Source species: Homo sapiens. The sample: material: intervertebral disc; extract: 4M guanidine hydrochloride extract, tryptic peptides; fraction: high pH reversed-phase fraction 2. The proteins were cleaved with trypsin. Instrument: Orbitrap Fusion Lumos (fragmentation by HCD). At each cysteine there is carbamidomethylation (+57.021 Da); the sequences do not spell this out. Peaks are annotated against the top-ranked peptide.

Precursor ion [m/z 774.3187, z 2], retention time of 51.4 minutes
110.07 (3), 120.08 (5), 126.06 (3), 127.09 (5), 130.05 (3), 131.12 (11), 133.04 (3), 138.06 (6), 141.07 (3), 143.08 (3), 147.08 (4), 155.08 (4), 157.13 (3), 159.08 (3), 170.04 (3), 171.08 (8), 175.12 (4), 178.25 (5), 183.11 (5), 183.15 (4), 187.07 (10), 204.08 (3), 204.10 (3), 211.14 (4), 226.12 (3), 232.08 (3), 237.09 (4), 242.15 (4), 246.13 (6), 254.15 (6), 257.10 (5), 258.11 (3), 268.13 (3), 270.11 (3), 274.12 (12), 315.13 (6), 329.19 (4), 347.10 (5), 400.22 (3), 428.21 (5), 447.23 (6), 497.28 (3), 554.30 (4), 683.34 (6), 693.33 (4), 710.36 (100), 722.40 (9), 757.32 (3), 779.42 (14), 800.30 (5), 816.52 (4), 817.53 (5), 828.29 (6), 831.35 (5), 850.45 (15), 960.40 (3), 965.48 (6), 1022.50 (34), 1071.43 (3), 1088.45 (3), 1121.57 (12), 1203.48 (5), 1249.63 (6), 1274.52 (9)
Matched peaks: {"y2": 237.09, "y4": 447.23, "y7": 831.35, "y8": 960.40, "y9": 1088.45, "y10": 1203.48, "y11": 1274.52, "b2": 274.12, "y9-NH3": 1071.43, "a2": 246.13, "imm(H)": 110.07, "imm(C(cam))": 133.04}
Putative peptide: LCADQECSHPISM, 90%
Monoisotopic mass: 1546.6214 Da | Explained intensity: 13% | Organism: Homo sapiens | Cleavage: one end was not made by the enzyme